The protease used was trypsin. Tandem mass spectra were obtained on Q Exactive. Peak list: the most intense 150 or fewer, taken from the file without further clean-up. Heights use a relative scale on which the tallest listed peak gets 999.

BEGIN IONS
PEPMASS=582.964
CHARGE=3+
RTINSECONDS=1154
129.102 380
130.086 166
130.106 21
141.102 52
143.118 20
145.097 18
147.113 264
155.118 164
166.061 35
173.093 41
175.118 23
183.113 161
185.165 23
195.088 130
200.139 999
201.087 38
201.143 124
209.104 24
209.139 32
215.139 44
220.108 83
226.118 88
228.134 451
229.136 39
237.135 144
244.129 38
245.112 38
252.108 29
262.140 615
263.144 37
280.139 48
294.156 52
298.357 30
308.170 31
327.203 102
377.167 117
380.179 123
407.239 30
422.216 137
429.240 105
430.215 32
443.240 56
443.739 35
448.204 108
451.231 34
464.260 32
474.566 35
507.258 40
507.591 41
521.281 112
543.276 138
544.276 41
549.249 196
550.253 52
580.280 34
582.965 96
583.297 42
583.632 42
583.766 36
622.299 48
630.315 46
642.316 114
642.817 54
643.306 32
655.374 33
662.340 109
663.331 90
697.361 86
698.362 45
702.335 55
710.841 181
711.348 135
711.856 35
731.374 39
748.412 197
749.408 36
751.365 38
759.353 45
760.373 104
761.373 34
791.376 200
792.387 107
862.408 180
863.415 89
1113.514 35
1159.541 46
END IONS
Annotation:
147.113	y1 +K
262.140	y2 +D
377.167	y3 +D
448.204	y4 +A
549.249	y5 +T
662.340	y6 +I
791.376	y7 +E
862.408	y8 +A
1113.514	y10 +NH
642.316	y12++ +GI
710.841	y13++ +H
760.373	y14++ +V
507.258	y14+++
228.134	b2 +NI
327.203	b3 +V
464.260	b4 +H
521.281	b5 +G
748.412	b7 +IN
443.240	b8++ +H
543.276	b10++ +AE
129.102	y1-H2O
130.086	y1-NH3
244.129	y2-H2O
245.112	y2-NH3
702.335	y13-NH3++
751.365	y14-H2O++
731.374	b7-NH3
200.139	a2
582.965	prec+++
145.097	int(TA-CO)
173.093	int(TA)
195.088	int(HG)
201.087	int(AE)
209.104	int(HA)
209.139	int(VH-CO)
215.139	int(IT)
237.135	int(VH)
252.108	int(NH)
294.156	int(VHG)
308.170	int(HGI)
407.239	int(IVHG)
422.216	int(HGIN)
451.231	int(HAEI)
130.106	y1-H2O iso1
201.143	a2 iso1
229.136	b2 iso1
263.144	y2 iso1
443.739	b8++ iso1
507.591	y14+++ iso1
550.253	y5 iso1
583.297	prec+++ iso1
583.632	prec+++ iso2
642.817	y12++ iso1
711.348	y13++ iso1
711.856	y13++ iso2
863.415	y8 iso1
Match: NIVHGINHAEITADDK [confident, 99%]
Mods: none
Explained intensity: 79%
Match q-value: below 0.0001
Precursor neutral mass: 1745.870 Da
Residues the ladder does not order: N1-I2